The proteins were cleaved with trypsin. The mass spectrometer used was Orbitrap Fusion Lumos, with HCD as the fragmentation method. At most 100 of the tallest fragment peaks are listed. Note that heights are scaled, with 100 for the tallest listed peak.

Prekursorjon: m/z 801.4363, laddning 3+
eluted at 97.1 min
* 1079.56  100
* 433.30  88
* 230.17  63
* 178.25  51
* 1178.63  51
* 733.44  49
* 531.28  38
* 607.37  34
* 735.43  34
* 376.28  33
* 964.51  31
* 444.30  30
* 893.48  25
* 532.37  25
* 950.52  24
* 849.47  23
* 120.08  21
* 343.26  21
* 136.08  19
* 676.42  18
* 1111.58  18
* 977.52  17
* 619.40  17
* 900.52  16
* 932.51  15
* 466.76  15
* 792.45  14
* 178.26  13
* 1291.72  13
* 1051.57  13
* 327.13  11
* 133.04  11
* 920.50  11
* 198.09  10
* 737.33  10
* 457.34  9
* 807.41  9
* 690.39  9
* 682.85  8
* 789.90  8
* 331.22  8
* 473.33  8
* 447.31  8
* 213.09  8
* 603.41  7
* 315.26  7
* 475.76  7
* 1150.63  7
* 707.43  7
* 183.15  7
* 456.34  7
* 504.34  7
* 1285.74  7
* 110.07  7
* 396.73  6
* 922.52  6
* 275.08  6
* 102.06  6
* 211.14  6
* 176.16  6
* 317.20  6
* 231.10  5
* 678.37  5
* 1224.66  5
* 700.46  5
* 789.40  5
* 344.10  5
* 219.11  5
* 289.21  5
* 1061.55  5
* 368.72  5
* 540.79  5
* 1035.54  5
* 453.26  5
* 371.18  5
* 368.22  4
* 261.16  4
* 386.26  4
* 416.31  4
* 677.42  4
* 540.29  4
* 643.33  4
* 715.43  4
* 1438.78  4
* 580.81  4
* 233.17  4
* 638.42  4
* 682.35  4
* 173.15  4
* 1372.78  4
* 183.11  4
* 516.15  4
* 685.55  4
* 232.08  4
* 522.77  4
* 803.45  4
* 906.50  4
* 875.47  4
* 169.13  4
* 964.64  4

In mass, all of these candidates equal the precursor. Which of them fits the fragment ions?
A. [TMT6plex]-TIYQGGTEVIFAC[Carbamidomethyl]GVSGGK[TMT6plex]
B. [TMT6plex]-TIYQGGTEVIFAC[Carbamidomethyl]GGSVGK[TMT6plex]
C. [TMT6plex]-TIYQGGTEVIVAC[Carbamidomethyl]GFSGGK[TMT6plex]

Choose B, [TMT6plex]-TIYQGGTEVIFAC[Carbamidomethyl]GGSVGK[TMT6plex]. b and y ions with a match: 19 for A, 21 for B and 14 for C.

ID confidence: very high
Peak assignments:
  376.28 y1
  433.30 y2
  532.37 y3
  619.40 y4
  676.42 y5
  733.44 y6
  893.48 y7
  964.51 y8
  1111.58 y9
  1224.66 y10
  331.22 b1
  444.30 b2
  607.37 b3
  735.43 b4
  792.45 b5
  849.47 b6
  950.52 b7
  1079.56 b8
  1178.63 b9
  1291.72 b10
  1438.78 b11
  715.43 y6-H2O
  875.47 y7-H2O
  932.51 b7-H2O
  1061.55 b8-H2O
  416.31 a2
  707.43 a4
  922.52 a7
  1051.57 a8
  1150.63 a9
  213.09 internal-TE-H2O
  219.11 internal-FA
  231.10 internal-TE
  232.08 internal-AC[Carbamidomethyl]
  233.17 internal-IF-CO
  261.16 internal-IF
  275.08 internal-C[Carbamidomethyl]GG
  102.06 imm E
  120.08 imm F
  133.04 imm C(cam)
  136.08 imm Y
  230.17 cleaved tag